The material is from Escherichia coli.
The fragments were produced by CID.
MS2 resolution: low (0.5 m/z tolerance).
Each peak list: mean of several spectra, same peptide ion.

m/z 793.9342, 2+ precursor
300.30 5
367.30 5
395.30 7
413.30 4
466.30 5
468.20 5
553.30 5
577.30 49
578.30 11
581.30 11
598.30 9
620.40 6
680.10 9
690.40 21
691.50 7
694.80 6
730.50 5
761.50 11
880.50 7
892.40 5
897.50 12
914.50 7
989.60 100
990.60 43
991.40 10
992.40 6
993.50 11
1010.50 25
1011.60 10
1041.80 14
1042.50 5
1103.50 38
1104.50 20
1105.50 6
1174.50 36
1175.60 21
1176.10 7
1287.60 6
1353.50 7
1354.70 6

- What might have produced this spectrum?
  EVAIANPMALPFVSK
Confidence in the match: very high

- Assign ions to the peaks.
  - 300.30: b3
- 395.30: b4-H2O
- 413.30: b4
- 466.30: b5-H2O
- 577.30: y5
- 578.30: y5+i
- 581.30: b6-NH3
- 598.30: b6
- 680.10: y13^2
- 690.40: y6
- 691.50: y6+i
- 761.50: y7
- 880.50: b9-NH3
- 892.40: y8
- 897.50: b9
- 989.60: y9
- 990.60: y9+i
- 993.50: b10-NH3
- 1010.50: b10
- 1011.60: b10+i
- 1103.50: y10
- 1104.50: y10+i
- 1174.50: y11
- 1175.60: y11+i
- 1287.60: y12
- 1353.50: b13
- 1354.70: b13+i

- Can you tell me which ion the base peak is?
  Assignment for m/z 989.60: y9, i.e. the last 9 residues (PMALPFVSK), charge 1+.

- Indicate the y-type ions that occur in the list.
  y5, y6, y7, y8, y9, y10, y11, y12 and y13.